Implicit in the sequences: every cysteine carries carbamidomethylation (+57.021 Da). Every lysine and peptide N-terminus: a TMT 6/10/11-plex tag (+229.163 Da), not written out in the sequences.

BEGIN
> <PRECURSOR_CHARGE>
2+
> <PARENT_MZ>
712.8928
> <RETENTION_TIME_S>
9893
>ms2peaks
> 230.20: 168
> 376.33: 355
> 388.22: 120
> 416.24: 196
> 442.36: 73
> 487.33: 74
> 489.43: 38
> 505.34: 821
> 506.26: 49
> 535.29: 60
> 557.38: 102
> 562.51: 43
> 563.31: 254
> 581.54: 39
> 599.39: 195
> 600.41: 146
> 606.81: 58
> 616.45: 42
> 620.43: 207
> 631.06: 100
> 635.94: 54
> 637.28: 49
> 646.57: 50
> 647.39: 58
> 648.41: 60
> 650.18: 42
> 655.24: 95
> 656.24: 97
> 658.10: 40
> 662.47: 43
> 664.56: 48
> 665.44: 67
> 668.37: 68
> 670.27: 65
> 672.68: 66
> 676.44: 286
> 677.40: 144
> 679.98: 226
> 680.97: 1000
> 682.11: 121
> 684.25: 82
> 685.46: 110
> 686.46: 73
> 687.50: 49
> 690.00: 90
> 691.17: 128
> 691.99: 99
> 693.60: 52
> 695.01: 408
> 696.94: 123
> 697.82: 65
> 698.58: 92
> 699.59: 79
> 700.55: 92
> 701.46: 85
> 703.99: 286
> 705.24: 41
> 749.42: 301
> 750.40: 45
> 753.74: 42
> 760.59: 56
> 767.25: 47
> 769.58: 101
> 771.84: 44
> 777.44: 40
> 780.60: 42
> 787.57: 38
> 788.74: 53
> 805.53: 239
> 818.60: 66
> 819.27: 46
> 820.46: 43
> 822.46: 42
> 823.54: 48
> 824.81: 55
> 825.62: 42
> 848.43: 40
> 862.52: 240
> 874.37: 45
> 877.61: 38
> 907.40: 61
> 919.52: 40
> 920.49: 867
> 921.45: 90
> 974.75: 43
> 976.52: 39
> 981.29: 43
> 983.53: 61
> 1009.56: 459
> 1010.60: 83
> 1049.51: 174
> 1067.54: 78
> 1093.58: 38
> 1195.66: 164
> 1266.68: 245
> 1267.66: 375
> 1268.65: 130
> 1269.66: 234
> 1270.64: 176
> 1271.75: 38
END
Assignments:
ion	m/z
y1+	376.33
a1+	388.22
b1+	416.24
y2-H2O+	487.33
y2+	505.34
y2+ 13C	506.26
a2+	535.29
b2+	563.31
y3+	620.43
a3+	648.41
b3+	676.44
b3+ 13C	677.40
p-H2O++	703.99
y4+	749.42
y4+ 13C	750.40
a4+	777.44
b4+	805.53
y5+	862.52
b5+	920.49
b5+ 13C	921.45
y6+	1009.56
y6+ 13C	1010.60
b6+	1049.51
Top candidate: WFLEDEK (0.99)
Modifications: only the fixed ones
Formula: C62[13C]8H103N11[15N]2O18
Error: -3.0 ppm
Intensity explained: 42%
Bonds covered: 6 of 6
Protein match: Transcobalamin-2 (Tcn2, O88968)
Organism: Mus musculus
Neutral mass: 1423.771 Da
Order not fixed by the main ion series: none

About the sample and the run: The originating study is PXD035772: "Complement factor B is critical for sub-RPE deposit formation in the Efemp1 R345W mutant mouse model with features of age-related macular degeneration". Origin (species): Mus musculus. Protease for the digest: trypsin. Instrument and fragmentation method: Orbitrap Fusion Lumos, CID. Fragment m/z values are accurate only to about 0.5.